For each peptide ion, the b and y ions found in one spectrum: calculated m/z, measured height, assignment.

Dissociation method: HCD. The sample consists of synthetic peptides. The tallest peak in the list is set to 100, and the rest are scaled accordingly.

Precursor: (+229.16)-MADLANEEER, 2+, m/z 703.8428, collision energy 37
175.1190, 69 "y_1"
304.1616, 60 "y_2"
361.2107, 33 "b_1"
432.2478, 16 "b_2"
433.2041, 21 "y_3"
547.2748, 100 "b_3"
562.2467, 6 "y_4"
660.3588, 44 "b_4"
676.2897, 7 "y_5"
731.3959, 40 "b_5"
747.3268, 13 "y_6"
845.4388, 26 "b_6"
860.4108, 74 "y_7"
974.4814, 18 "b_7"
975.4378, 15 "y_8"
1046.4749, 23 "y_9"
1103.5240, 12 "b_8"
1232.5667, 13 "b_9"

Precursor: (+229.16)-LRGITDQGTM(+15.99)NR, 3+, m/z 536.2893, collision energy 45
175.1190, 40 "y_1"
250.1813, 13 "b_2++"
269.1261, 3 "y_4++"
278.6920, 9 "b_3++"
289.1619, 11 "y_2"
335.2341, 2 "b_4++"
343.2543, 11 "b_1"
385.7579, 7 "b_5++"
436.1973, 1 "y_3"
443.2714, 100 "b_6++"
499.3554, 2 "b_2"
507.3007, 13 "b_7++"
535.8114, 17 "b_8++"
537.2449, 1 "y_4"
556.3768, 3 "b_3"
586.3353, 6 "b_9++"
594.2664, 2 "y_5"
669.4609, 1 "b_4"
770.5086, 1 "b_5"
885.5355, 11 "b_6"
1013.5941, 1 "b_7"
1070.6156, 3 "b_8"

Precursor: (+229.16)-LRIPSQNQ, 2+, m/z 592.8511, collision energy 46
147.0764, 65 "y_1"
261.1194, 35 "y_2"
343.2543, 70 "b_1"
355.2498, 10 "b_4++"
389.1779, 5 "y_3"
398.7657, 35 "b_5++"
462.7950, 30 "b_6++"
476.2100, 5 "y_4"
499.3554, 100 "b_2"
519.8165, 20 "b_7++"
573.2627, 50 "y_5"
612.4395, 15 "b_3"
686.3468, 10 "y_6"
709.4922, 5 "b_4"
796.5242, 35 "b_5"
842.4479, 10 "y_7"
924.5828, 20 "b_6"
1038.6257, 10 "b_7"

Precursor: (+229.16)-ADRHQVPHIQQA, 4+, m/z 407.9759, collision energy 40
237.1363, 3 "b_4+++"
279.8225, 10 "b_5+++"
286.6713, 19 "b_3++"
301.2073, 3 "b_1"
312.8453, 6 "b_6+++"
345.1962, 3 "b_7+++"
347.1876, 3 "y_6++"
355.2008, 32 "b_4++"
390.8825, 7 "b_8+++"
396.7218, 4 "y_7++"
416.2343, 19 "b_2"
419.2301, 91 "b_5++"
460.7511, 4 "y_8++"
468.7643, 100 "b_6++"
517.2906, 35 "b_7++"
572.3354, 47 "b_3"
585.8201, 53 "b_8++"
642.3621, 1 "b_9++"
693.3679, 2 "y_6"
709.3943, 4 "b_4"
792.4363, 1 "y_7"
837.4529, 7 "b_5"
920.4948, 2 "y_8"
936.5213, 12 "b_6"

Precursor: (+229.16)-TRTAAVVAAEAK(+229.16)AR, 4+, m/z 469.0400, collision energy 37
175.1190, 49 "y_1"
244.1631, 20 "b_2++"
294.6870, 7 "b_3++"
331.2179, 4 "b_1"
337.7292, 74 "y_4++"
365.7241, 13 "b_5++"
402.2505, 5 "y_5++"
415.2583, 29 "b_6++"
437.7690, 36 "y_6++"
473.2876, 100 "y_7++"
500.3111, 70 "b_8++"
522.8218, 88 "y_8++"
535.8296, 55 "b_9++"
543.3347, 45 "b_12+++"
567.0137, 36 "b_13+++"
572.3560, 84 "y_9++"
600.3509, 47 "b_10++"
607.8746, 25 "y_10++"
643.3931, 21 "y_11++"
693.9169, 11 "y_12++"
829.5093, 7 "b_6"
874.5308, 4 "y_6"

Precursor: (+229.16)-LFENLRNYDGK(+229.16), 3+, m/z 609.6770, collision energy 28
433.2972, 83 "y_2"
501.8003, 17 "b_6++"
604.8329, 33 "y_8++"
697.8669, 100 "b_9++"
742.8884, 17 "y_10++"

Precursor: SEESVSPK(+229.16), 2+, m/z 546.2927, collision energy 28
217.0819, 26 "b_2"
346.1245, 14 "b_3"
376.2757, 11 "y_1"
433.1565, 11 "b_4"
438.2554, 3 "y_6++"
473.3285, 80 "y_2"
532.2249, 4 "b_5"
560.3605, 100 "y_3"
619.2570, 8 "b_6"
659.4290, 15 "y_4"
746.4610, 15 "y_5"
875.5035, 3 "y_6"

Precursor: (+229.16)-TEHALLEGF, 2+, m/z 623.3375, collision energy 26
166.0863, 9 "y_1"
223.1077, 6 "y_2"
334.6819, 54 "b_4++"
352.1503, 8 "y_3"
391.2239, 91 "b_5++"
447.7660, 62 "b_6++"
460.2605, 4 "b_2"
465.2344, 8 "y_4"
512.2872, 100 "b_7++"
540.7980, 47 "b_8++"
578.3184, 3 "y_5"
597.3194, 12 "b_3"
668.3565, 27 "b_4"
781.4406, 50 "b_5"
894.5247, 29 "b_6"
1023.5672, 6 "b_7"
1080.5887, 2 "b_8"

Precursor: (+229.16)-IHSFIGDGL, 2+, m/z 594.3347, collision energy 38
132.1019, 19 "y_1"
189.1234, 31 "y_2"
304.1503, 6 "y_3"
343.2543, 34 "b_1"
357.7104, 58 "b_4++"
361.1718, 4 "y_4"
414.2525, 11 "b_5++"
442.7632, 8 "b_6++"
474.2558, 4 "y_5"
480.3132, 56 "b_2"
500.2767, 22 "b_7++"
567.3452, 100 "b_3"
714.4136, 73 "b_4"
827.4977, 13 "b_5"
884.5192, 7 "b_6"
999.5461, 7 "b_7"
1056.5675, 3 "b_8"

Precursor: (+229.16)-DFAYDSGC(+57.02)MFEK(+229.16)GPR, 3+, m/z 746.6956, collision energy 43
175.1190, 29 "y_1"
272.1717, 13 "y_2"
329.1932, 21 "y_3"
343.7292, 15 "y_4++"
345.1971, 100 "b_1"
408.2505, 2 "y_5++"
481.7847, 2 "y_6++"
492.2656, 44 "b_2"
547.3049, 2 "y_7++"
563.3027, 57 "b_3"
655.8310, 2 "y_9++"
686.4510, 9 "y_4"
699.3470, 10 "y_10++"
726.3660, 15 "b_4"
756.8605, 1 "y_11++"
815.4937, 2 "y_5"
838.3922, 1 "y_12++"
841.3929, 29 "b_5"
928.4250, 6 "b_6"
962.5621, 4 "y_6"
985.4465, 8 "b_7"
1032.4840, 1 "b_14++"
1093.6025, 2 "y_7"
1145.4771, 5 "b_8"
1310.6547, 1 "y_9"
1397.6868, 3 "y_10"
1512.7136, 2 "y_11"

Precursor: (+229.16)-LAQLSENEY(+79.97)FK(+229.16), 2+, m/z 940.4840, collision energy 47
343.2543, 100 "b_1"
376.2757, 37 "y_1"
414.2914, 79 "b_2"
523.3442, 17 "y_2"
542.3500, 63 "b_3"
655.4340, 12 "b_4"
742.4661, 7 "b_5"
766.3738, 3 "y_3"
871.5087, 4 "b_6"
895.4164, 1 "y_4"
985.5516, 3 "b_7"
1114.5941, 2 "b_8"

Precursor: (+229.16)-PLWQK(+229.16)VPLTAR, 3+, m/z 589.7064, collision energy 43
175.1190, 100 "y_1"
246.1561, 13 "y_2"
327.2230, 4 "b_1"
347.2037, 10 "y_3"
440.3070, 50 "b_2"
460.2878, 6 "y_4"
507.3371, 7 "y_7++"
556.3550, 96 "b_5++"
557.3406, 89 "y_5"
571.3664, 26 "y_8++"
605.8893, 66 "b_6++"
626.3864, 27 "b_3"
654.4156, 4 "b_7++"
656.4090, 26 "y_6"
664.4060, 30 "y_9++"
710.9576, 13 "b_8++"
720.9481, 8 "y_10++"
754.4449, 16 "b_4"
761.4815, 7 "b_9++"
1013.6669, 9 "y_7"
1141.7255, 8 "y_8"
1327.8048, 5 "y_9"
1440.8888, 5 "y_10"

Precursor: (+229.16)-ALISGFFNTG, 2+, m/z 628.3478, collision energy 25
177.0870, 24 "y_2"
291.1299, 11 "y_3"
301.2073, 1 "b_1"
414.2914, 4 "b_2"
438.1983, 5 "y_4"
527.3754, 18 "b_3"
614.4075, 10 "b_4"
671.4290, 32 "b_5"
818.4974, 100 "b_6"
965.5658, 69 "b_7"
1079.6086, 28 "b_8"